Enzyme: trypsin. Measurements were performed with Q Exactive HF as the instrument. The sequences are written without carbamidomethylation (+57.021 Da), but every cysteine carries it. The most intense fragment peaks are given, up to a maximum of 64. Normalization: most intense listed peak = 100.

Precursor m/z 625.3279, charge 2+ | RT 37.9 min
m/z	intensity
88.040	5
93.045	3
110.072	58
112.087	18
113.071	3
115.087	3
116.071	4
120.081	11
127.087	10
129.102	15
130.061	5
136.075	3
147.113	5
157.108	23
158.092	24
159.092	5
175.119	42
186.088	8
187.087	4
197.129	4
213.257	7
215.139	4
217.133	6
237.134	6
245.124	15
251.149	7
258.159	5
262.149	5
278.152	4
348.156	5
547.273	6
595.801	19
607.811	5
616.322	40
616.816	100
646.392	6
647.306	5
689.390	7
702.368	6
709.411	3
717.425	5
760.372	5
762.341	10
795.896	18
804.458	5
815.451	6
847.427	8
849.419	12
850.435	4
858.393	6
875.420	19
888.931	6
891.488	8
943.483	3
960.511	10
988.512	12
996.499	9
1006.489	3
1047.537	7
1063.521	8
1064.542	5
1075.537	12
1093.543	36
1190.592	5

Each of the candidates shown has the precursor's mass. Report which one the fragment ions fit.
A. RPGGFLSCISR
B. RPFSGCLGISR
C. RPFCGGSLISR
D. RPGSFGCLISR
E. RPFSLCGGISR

The answer is C.

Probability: 99%
What each peak is:
175.119 y1
262.149 y2
689.390 y7
849.419 y8
996.499 y9
1093.543 y10
547.273 y10^2
762.341 b7
875.420 b8
988.512 b9
1075.537 b10
157.108 y1-H2O
158.092 y1-NH3
245.124 y2-NH3
237.134 b2-NH3
858.393 b8-NH3
847.427 a8
960.511 a9
1047.537 a10
616.322 parent-H2O^2
616.816 parent-NH3^2
112.087 imm(R-NH3)
120.081 imm(F)